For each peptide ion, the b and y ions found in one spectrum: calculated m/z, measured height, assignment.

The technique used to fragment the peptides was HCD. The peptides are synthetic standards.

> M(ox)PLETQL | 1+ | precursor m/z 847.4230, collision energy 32
> mz = 245.095 h = 62 ion = b2
> mz = 260.160 h = 17 ion = y2
> mz = 358.180 h = 100 ion = b3
> mz = 361.208 h = 23 ion = y3
> mz = 487.222 h = 72 ion = b4
> mz = 490.251 h = 10 ion = y4
> mz = 588.270 h = 27 ion = b5
> mz = 700.388 h = 15 ion = y6
> mz = 716.328 h = 15 ion = b6

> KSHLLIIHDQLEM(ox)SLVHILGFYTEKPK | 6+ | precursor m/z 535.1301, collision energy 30
> mz = 147.113 h = 11 ion = y1
> mz = 177.100 h = 6 ion = b3++
> mz = 216.134 h = 2 ion = b2
> mz = 244.166 h = 50 ion = y2
> mz = 290.184 h = 6 ion = b5++
> mz = 301.679 h = 16 ion = y5++
> mz = 353.193 h = 19 ion = b3
> mz = 372.261 h = 23 ion = y3
> mz = 383.211 h = 11 ion = y6++
> mz = 395.896 h = 6 ion = b10+++
> mz = 444.915 h = 3 ion = y11+++
> mz = 456.745 h = 2 ion = y7++
> mz = 466.277 h = 11 ion = b4
> mz = 471.798 h = 3 ion = b8++
> mz = 477.938 h = 3 ion = y12+++
> mz = 485.256 h = 3 ion = y8++
> mz = 501.303 h = 44 ion = y4
> mz = 525.617 h = 3 ion = b13+++
> mz = 529.311 h = 19 ion = b9++
> mz = 541.798 h = 3 ion = y9++
> mz = 544.643 h = 3 ion = y14+++
> mz = 593.341 h = 20 ion = b10++
> mz = 593.655 h = 3 ion = y15+++
> mz = 598.340 h = 6 ion = y10++
> mz = 602.351 h = 100 ion = y5
> mz = 649.883 h = 17 ion = b11++
> mz = 666.869 h = 12 ion = y11++
> mz = 671.031 h = 52 ion = b17+++
> mz = 692.445 h = 3 ion = b6
> mz = 708.726 h = 14 ion = b18+++
> mz = 714.404 h = 11 ion = b12++
> mz = 716.403 h = 9 ion = y12++
> mz = 746.421 h = 9 ion = b19+++
> mz = 765.414 h = 50 ion = y6
> mz = 816.461 h = 11 ion = y14++
> mz = 831.438 h = 9 ion = b14++
> mz = 887.980 h = 8 ion = b15++
> mz = 889.979 h = 8 ion = y15++
> mz = 912.483 h = 3 ion = y7
> mz = 937.514 h = 12 ion = b16++
> mz = 969.504 h = 14 ion = y8
> mz = 1082.588 h = 11 ion = y9

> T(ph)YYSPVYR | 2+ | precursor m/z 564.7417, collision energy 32
> mz = 175.119 h = 7 ion = y1
> mz = 267.655 h = 4 ion = y4++
> mz = 338.182 h = 3 ion = y2
> mz = 534.303 h = 38 ion = y4
> mz = 621.336 h = 100 ion = y5
> mz = 784.399 h = 61 ion = y6
> mz = 947.462 h = 36 ion = y7

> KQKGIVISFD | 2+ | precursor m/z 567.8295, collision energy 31
> mz = 134.045 h = 9 ion = y1
> mz = 257.161 h = 7 ion = b2
> mz = 281.113 h = 100 ion = y2
> mz = 327.719 h = 5 ion = b6++
> mz = 368.145 h = 29 ion = y3
> mz = 384.261 h = 8 ion = b7++
> mz = 385.256 h = 11 ion = b3
> mz = 427.777 h = 10 ion = b8++
> mz = 442.277 h = 2 ion = b4
> mz = 481.229 h = 9 ion = y4
> mz = 501.311 h = 13 ion = b9++
> mz = 555.361 h = 25 ion = b5
> mz = 580.298 h = 4 ion = y5
> mz = 654.430 h = 51 ion = b6
> mz = 767.514 h = 72 ion = b7
> mz = 854.546 h = 54 ion = b8
> mz = 878.498 h = 7 ion = y8
> mz = 1001.614 h = 4 ion = b9
> mz = 1006.557 h = 4 ion = y9

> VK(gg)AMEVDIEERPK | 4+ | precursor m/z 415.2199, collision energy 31
> mz = 147.113 h = 9 ion = y1
> mz = 244.166 h = 10 ion = y2
> mz = 329.680 h = 3 ion = y5++
> mz = 342.214 h = 6 ion = b2
> mz = 400.267 h = 12 ion = y3
> mz = 413.251 h = 14 ion = b3
> mz = 443.735 h = 30 ion = y7++
> mz = 493.269 h = 17 ion = y8++
> mz = 529.309 h = 42 ion = y4
> mz = 544.291 h = 16 ion = b4
> mz = 557.791 h = 11 ion = y9++
> mz = 623.311 h = 7 ion = y10++
> mz = 658.352 h = 100 ion = y5
> mz = 658.829 h = 5 ion = y11++
> mz = 673.334 h = 13 ion = b5
> mz = 771.436 h = 27 ion = y6
> mz = 886.463 h = 46 ion = y7
> mz = 985.531 h = 6 ion = y8